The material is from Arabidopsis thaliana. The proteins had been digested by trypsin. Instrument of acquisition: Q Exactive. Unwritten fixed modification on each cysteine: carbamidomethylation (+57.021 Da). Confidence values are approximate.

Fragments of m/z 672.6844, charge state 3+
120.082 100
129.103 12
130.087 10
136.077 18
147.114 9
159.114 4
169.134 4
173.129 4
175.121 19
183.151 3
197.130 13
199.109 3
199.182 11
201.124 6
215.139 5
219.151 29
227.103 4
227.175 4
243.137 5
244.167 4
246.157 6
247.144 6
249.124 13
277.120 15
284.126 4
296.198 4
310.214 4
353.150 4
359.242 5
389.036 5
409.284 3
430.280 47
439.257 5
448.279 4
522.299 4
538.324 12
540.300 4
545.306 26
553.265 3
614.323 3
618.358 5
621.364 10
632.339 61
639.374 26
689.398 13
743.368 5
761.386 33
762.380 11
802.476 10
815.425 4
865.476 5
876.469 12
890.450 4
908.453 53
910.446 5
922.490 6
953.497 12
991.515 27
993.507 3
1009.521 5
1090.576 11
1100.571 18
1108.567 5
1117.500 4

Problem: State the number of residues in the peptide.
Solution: Length: 19 residues.

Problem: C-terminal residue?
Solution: R, that is, arginine.

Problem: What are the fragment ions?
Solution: 175.121: y1; 246.157: y2; 359.242: y3; 430.280: y4; 545.306: y5; 632.339: y6; 761.386: y7; 908.453: y8; 910.446: y17 2+; 197.130: b2; 296.198: b3; 409.284: b4; 538.324: b5; 639.374: b6; 865.476: b8; 922.490: b9; 1009.521: b10; 614.323: y6-H2O; 743.368: y7-H2O; 890.450: y8-H2O; 621.364: b6-H2O; 991.515: b10-H2O; 1090.576: b11-H2O; 169.134: a2; 199.109: int TP; 215.139: int LE-CO; 219.151: int VF-CO; 227.103: int PE; 243.137: int LE; 247.144: int VF; 249.124: int FE-CO; 277.120: int FE; 284.126: int PEG; 310.214: int PVL; 439.257: int PVLE; 120.082: imm F

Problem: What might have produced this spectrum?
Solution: VPVLETPEGSVFESN(+0.98)AIAR
Conf.: 0.99
Competing matches: nothing close

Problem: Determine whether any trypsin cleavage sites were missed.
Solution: There are none.

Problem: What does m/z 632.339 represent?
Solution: The m/z 632.339 peak is y6, meaning the last 6 residues (SNAIAR), charge 1+.

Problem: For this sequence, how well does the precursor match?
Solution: The computed m/z is 672.6810; the error is therefore +5.1 ppm.

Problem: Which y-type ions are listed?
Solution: y1, y2, y3, y4, y5, y6, y7, y8 and y17.